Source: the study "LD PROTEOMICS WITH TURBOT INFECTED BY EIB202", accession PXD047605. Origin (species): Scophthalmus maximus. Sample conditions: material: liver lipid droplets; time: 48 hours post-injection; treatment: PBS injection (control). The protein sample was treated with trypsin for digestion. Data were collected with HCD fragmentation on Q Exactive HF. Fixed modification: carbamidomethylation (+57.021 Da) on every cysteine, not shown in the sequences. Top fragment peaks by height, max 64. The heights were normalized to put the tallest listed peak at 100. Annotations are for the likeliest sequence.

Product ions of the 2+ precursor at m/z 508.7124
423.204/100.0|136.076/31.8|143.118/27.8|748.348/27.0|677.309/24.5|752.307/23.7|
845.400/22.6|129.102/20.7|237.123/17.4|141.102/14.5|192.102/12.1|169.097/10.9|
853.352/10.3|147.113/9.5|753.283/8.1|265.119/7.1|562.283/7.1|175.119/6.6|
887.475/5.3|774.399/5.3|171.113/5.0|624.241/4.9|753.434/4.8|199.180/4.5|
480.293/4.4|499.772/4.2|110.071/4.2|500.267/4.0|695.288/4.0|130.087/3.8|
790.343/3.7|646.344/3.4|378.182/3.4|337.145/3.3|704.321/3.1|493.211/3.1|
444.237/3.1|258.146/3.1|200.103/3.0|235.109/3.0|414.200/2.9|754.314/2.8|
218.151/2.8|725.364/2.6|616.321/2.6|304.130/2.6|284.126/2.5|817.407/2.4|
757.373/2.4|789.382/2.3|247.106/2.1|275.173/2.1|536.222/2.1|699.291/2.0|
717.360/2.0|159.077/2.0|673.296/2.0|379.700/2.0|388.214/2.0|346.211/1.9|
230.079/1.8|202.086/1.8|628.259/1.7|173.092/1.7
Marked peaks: 147.113 [y1 +K], 218.151 [y2 +A], 378.182 [y3 +C], 493.211 [y4 +D], 247.106 [y4++], 624.241 [y5 +M], 695.288 [y6 +A], 752.307 [y7 +G], 853.352 [y8 +T], 265.119 [b2 +YT], 129.102 [y1-H2O], 130.087 [y1-NH3], 304.130 [b3-H2O], 237.123 [a2], 136.076 [imm. Y]
Peptide: YTGAMDCAK (0.99)
Mods: only the fixed ones; Calculated monoisotopic mass: 1015.4103 Da; Error: -0.1 ppm; Share of listed intensity explained: 28%; Backbone bonds with an ion: 8 of 8; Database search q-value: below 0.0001; Measured neutral mass: 1015.410 Da; Residues whose order the peaks leave open: none
Probable co-eluting peptide: GIPADSEQAK, 2+, precursor 508.26. Ions: 171.113 [b2], 346.211 [y3], 562.283 [y5], 677.309 [y6], 748.348 [y7], 845.400 [y8]